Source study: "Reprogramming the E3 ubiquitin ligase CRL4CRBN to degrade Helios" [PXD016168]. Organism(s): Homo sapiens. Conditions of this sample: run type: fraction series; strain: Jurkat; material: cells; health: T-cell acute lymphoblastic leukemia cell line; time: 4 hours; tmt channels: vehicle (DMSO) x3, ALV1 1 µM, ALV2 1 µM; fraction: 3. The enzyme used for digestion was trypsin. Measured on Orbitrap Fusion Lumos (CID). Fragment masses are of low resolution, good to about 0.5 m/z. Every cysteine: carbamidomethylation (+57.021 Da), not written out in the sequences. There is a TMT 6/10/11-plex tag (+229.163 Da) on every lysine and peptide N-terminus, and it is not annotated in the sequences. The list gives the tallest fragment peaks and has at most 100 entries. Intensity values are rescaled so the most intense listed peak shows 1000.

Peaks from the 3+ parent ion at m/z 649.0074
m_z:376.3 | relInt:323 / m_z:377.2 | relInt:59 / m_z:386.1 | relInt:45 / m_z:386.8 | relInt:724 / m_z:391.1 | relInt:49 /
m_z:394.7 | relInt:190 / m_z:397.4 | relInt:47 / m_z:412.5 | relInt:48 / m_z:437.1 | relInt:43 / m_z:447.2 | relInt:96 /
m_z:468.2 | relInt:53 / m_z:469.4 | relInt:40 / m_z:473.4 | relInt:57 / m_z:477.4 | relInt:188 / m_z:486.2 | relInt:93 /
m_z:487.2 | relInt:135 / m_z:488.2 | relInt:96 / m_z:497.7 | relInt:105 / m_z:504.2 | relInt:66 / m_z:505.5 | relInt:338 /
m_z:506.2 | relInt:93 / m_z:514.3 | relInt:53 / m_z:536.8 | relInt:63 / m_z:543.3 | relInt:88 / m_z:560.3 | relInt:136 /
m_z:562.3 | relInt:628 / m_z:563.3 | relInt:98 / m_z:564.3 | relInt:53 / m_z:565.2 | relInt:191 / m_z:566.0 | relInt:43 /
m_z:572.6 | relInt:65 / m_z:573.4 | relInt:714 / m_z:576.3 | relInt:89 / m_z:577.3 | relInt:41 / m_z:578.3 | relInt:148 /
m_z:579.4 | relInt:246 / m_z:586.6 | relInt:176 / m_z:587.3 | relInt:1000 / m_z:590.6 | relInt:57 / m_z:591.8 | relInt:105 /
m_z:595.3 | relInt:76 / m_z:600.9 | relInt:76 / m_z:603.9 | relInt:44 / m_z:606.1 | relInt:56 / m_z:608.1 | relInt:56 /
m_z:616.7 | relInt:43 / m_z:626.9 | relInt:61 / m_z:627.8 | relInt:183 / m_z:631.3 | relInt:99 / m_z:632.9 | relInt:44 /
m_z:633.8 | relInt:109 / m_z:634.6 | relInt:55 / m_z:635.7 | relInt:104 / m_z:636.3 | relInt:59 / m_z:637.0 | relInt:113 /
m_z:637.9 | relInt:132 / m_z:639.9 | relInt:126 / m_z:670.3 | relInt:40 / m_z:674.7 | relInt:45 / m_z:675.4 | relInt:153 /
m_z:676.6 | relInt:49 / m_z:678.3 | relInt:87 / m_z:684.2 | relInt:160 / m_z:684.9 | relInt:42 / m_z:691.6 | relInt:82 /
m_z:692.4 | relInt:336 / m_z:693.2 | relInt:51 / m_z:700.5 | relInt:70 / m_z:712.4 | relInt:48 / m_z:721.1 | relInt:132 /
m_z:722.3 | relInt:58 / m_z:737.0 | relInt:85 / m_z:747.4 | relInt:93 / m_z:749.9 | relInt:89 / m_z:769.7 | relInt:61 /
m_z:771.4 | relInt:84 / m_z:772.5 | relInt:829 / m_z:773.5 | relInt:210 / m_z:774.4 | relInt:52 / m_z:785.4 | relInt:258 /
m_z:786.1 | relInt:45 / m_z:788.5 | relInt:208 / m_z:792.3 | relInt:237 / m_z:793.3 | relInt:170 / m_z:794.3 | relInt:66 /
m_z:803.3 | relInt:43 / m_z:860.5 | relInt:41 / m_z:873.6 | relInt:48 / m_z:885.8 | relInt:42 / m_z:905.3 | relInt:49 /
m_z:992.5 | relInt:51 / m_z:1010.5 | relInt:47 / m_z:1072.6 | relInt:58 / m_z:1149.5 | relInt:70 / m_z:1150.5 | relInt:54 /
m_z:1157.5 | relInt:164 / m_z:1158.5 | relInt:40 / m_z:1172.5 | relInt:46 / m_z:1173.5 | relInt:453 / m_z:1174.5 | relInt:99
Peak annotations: 376.3 y1; 562.3 y2; 675.4 y3; 772.5 y4; 386.8 y4²⁺; 992.5 y6; 514.3 b2; 477.4 b5²⁺; 1010.5 b6; 505.5 b6²⁺; 1173.5 b7; 587.3 b7²⁺; 635.7 b8²⁺; 692.4 b9²⁺; 578.3 b7-H2O²⁺; 563.3 y2 isotope; 676.6 y3 isotope; 773.5 y4 isotope; 1174.5 b7 isotope
Proposed sequence: FHM[Oxidation]YEGYPLWK (confidence 0.99)
Modifications: oxidation on M3
Bonds covered: 7 of 10
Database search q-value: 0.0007
Precursor neutral mass: 1944.000 Da
Order taken from the database: F1-H2, M3-E5